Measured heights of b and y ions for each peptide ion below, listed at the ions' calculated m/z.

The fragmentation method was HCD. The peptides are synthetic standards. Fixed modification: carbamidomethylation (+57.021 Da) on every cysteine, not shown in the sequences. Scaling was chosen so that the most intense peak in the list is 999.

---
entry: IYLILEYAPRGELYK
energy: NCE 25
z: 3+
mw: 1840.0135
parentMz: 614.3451
peakList:
  147.113: 10  # y1
  277.155: 220  # b2
  390.239: 90  # b3
  467.261: 10  # y8++
  503.323: 20  # b4
  548.793: 40  # y9++
  613.314: 100  # y10++
  669.856: 360  # y11++
  726.398: 400  # y12++
  782.940: 999  # y13++
  862.478: 20  # y7
  864.472: 240  # y14++
  933.515: 10  # y8
  1096.579: 20  # y9
  1225.621: 10  # y10
  1338.705: 10  # y11

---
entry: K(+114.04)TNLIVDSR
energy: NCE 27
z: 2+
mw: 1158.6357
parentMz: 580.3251
peakList:
  175.119: 70  # y1
  262.151: 999  # y2
  344.193: 230  # b2
  377.178: 340  # y3
  458.236: 150  # b3
  476.246: 619  # y4
  571.320: 719  # b4
  589.330: 619  # y5
  684.404: 300  # b5
  702.414: 330  # y6
  783.472: 160  # b6
  816.457: 979  # y7
  898.499: 320  # b7
  917.505: 400  # y8
  985.531: 40  # b8

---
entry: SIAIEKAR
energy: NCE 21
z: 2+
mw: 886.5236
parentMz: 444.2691
peakList:
  175.119: 60  # y1
  201.123: 430  # b2
  246.156: 40  # y2
  272.160: 260  # b3
  308.692: 60  # y5++
  344.211: 919  # y6++
  374.251: 80  # y3
  385.245: 50  # b4
  400.753: 100  # y7++
  503.294: 300  # y4
  514.287: 20  # b5
  616.378: 280  # y5
  687.415: 999  # y6

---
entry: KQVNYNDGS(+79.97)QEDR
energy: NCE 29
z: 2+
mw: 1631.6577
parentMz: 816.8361
peakList:
  175.119: 999  # y1
  257.161: 310  # b2
  290.146: 563  # y2
  356.229: 788  # b3
  419.188: 183  # y3
  547.247: 493  # y4
  633.336: 366  # b5
  747.378: 211  # b6
  771.267: 324  # y6
  862.405: 732  # b7
  886.294: 169  # y7
  1000.337: 380  # y8
  1163.400: 281  # y9
  1277.443: 422  # y10
  1376.511: 324  # y11

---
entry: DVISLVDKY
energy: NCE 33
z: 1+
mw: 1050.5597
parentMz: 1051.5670
peakList:
  215.103: 524  # b2
  310.176: 426  # y2
  328.187: 573  # b3
  415.219: 999  # b4
  425.203: 344  # y3
  524.271: 295  # y4
  528.303: 295  # b5
  627.371: 164  # b6
  637.356: 164  # y5
  724.388: 246  # y6
  742.398: 33  # b7
  837.472: 65  # y7
  936.540: 16  # y8

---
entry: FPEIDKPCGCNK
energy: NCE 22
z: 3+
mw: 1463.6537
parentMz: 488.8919
peakList:
  245.128: 214  # b2
  368.149: 71  # y6++
  374.171: 71  # b3
  432.197: 36  # y7++
  489.710: 178  # y8++
  546.252: 285  # y9++
  610.774: 999  # y10++
  659.300: 749  # y11++
  735.291: 71  # y6

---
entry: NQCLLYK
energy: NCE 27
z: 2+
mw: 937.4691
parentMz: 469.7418
peakList:
  147.113: 430  # y1
  243.109: 310  # b2
  310.176: 719  # y2
  348.691: 20  # y5++
  403.139: 90  # b3
  412.720: 110  # y6++
  423.260: 360  # y3
  516.224: 70  # b4
  536.344: 360  # y4
  629.308: 50  # b5
  696.375: 999  # y5
  824.433: 100  # y6

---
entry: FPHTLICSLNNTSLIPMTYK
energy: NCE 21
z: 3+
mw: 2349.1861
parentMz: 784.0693
peakList:
  147.113: 20  # y1
  310.176: 40  # y2
  320.162: 20  # y5++
  382.187: 20  # b3
  411.224: 40  # y3
  435.221: 20  # b7++
  478.737: 30  # b8++
  527.286: 30  # y9++
  535.279: 50  # b9++
  584.308: 40  # y10++
  592.300: 140  # b10++
  639.317: 999  # y5
  641.329: 160  # y11++
  649.322: 170  # b11++
  699.845: 430  # b12++
  709.403: 80  # b6
  743.361: 80  # b13++
  752.401: 370  # y6
  799.903: 180  # b14++
  821.402: 30  # y14++
  856.445: 170  # b15++
  865.485: 300  # y7
  869.434: 40  # b7
  952.517: 609  # y8
  956.466: 60  # b8
  1053.565: 200  # y9
  1069.550: 100  # b9
  1167.608: 100  # y10
  1183.593: 80  # b10
  1281.651: 110  # y11
  1297.636: 40  # b11

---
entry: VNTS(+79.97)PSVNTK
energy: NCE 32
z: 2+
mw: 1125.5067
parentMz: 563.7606
peakList:
  147.113: 130  # y1
  214.119: 490  # b2
  248.160: 100  # y2
  315.166: 70  # b3
  323.182: 40  # y6++
  362.203: 300  # y3
  457.205: 80  # y8++
  461.272: 80  # y4
  514.226: 50  # y9++
  548.304: 120  # y5
  645.357: 999  # y6
  812.355: 120  # y7
  913.403: 190  # y8
  1027.446: 80  # y9

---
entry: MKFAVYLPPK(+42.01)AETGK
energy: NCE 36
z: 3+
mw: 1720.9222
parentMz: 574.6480
peakList:
  147.113: 120  # y1
  204.134: 70  # y2
  260.143: 70  # b2
  305.182: 90  # y3
  386.714: 240  # y7++
  407.211: 20  # b3
  434.225: 50  # y4
  435.240: 999  # y8++
  478.248: 20  # b4
  505.262: 200  # y5
  577.317: 100  # b5
  609.341: 60  # b10++
  675.367: 120  # y6
  740.380: 240  # b6
  772.420: 699  # y7
  853.464: 130  # b7
  869.473: 999  # y8

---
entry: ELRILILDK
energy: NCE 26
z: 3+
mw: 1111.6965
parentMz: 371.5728
peakList:
  147.113: 424  # y1
  188.116: 14  # y3++
  244.658: 41  # y4++
  262.140: 903  # y2
  375.224: 999  # y3
  399.235: 82  # b3
  435.792: 41  # y7++
  488.308: 506  # y4
  492.334: 41  # y8++
  512.319: 123  # b4
  601.392: 68  # y5
  625.403: 178  # b5
  738.487: 27  # b6

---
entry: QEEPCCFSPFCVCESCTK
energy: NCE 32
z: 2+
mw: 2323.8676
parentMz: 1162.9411
peakList:
  248.160: 40  # y2
  258.108: 100  # b2
  387.151: 180  # b3
  408.191: 120  # y3
  495.223: 220  # y4
  624.266: 110  # y5
  644.262: 30  # y10++
  784.296: 440  # y6
  883.365: 180  # y7
  951.333: 40  # b7
  969.869: 270  # y15++
  1038.366: 30  # b8
  1043.396: 260  # y8
  1190.464: 120  # y9
  1287.517: 999  # y10
  1374.549: 420  # y11
  1521.617: 160  # y12
  1681.648: 120  # y13
  1938.731: 110  # y15

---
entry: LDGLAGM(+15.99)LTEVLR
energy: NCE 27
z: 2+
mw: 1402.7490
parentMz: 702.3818
peakList:
  175.119: 100  # y1
  229.118: 130  # b2
  286.140: 649  # b3
  288.203: 110  # y2
  387.271: 100  # y3
  399.224: 150  # b4
  439.244: 30  # y7++
  467.755: 20  # y8++
  470.261: 100  # b5
  503.273: 110  # y9++
  516.314: 120  # y4
  527.282: 20  # b6
  559.816: 60  # y10++
  588.326: 150  # y11++
  617.362: 290  # y5
  645.840: 50  # y12++
  674.318: 50  # b7
  730.446: 270  # y6
  787.402: 30  # b8
  877.481: 150  # y7
  888.450: 20  # b9
  934.503: 989  # y8
  1005.540: 999  # y9
  1017.492: 20  # b10
  1116.561: 20  # b11
  1118.624: 30  # y10
  1175.645: 100  # y11
  1290.672: 50  # y12

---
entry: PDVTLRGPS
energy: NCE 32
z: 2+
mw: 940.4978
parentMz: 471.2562
peakList:
  106.050: 20  # y1
  203.103: 40  # y2
  213.087: 719  # b2
  260.124: 40  # y3
  312.155: 110  # b3
  370.208: 20  # b7++
  413.203: 30  # b4
  416.225: 80  # y4
  529.309: 200  # y5
  630.357: 699  # y6
  682.388: 20  # b6
  729.425: 739  # y7
  739.410: 50  # b7
  844.452: 999  # y8